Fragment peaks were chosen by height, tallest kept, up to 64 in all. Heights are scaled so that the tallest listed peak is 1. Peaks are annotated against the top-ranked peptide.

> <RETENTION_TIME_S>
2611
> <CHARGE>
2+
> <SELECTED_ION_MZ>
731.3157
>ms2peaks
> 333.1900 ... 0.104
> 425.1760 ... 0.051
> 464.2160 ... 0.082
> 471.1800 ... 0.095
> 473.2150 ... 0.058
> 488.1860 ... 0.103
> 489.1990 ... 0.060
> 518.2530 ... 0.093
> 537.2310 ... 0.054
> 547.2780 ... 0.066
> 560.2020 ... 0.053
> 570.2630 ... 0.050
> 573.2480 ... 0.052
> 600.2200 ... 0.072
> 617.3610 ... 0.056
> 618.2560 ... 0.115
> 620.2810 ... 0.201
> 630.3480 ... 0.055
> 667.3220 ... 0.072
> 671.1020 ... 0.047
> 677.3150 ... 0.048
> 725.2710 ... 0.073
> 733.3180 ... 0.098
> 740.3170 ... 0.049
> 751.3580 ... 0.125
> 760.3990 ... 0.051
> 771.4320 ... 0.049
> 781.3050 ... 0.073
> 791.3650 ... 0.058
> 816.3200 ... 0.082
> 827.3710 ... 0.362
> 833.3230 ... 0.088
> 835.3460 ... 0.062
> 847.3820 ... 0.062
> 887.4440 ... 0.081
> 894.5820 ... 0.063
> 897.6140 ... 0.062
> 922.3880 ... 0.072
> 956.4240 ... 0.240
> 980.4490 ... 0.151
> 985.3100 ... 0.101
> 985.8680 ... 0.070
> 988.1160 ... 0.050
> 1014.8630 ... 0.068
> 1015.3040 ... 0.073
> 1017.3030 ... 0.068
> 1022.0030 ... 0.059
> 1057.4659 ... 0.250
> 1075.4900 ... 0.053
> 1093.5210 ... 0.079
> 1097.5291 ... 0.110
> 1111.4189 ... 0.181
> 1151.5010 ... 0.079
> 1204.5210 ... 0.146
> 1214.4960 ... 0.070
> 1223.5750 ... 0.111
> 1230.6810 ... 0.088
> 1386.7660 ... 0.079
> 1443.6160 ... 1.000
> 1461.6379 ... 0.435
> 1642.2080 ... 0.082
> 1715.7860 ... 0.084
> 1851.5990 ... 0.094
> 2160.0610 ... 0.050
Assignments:
333.19  y_2 +KW
464.22  y_3 +M
740.32  y_5 +EF
827.37  y_6 +S
956.42  y_7 +E
1057.47  y_8 +T
1204.52  y_9 +F
489.20  b_4-NH3
618.26  b_5-NH3
833.32  b_7-H2O
1111.42  b_9-H2O
620.28  b_10-H2O^2
1461.64  precursor
Candidate: QEFTESEFMKW
Confidence in the match: 99%
Mods: none; Formula: C67H92N14O21S; Calculated monoisotopic mass: 1460.6282 Da; Intensity explained: 33%; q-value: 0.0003; Protein's organism: Homo sapiens; Neutral mass: 1460.617 Da; Order taken from the database: Q1-E2, E7-F8, K10-W11

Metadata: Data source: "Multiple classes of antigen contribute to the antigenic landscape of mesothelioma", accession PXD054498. Sample from Homo sapiens. The study maps the HLA class I immunopeptidome of mesothelioma to find candidate vaccine antigens such as cancer-testis antigens, endogenous retrovirus peptides and modified peptides. This deposit holds four pleural effusion cell samples, one per patient with epithelioid mesothelioma, each analysed once; there is no control group. Conditions of this sample: material: pleural effusion cells; clinical group: epithelioid malignant pleural mesothelioma; extract: HLA class I peptides (W6/32 immunoprecipitation). The experiment did not involve protease digestion of the sample. Mass spectrometer: Bruker Daltonics timsTOF series.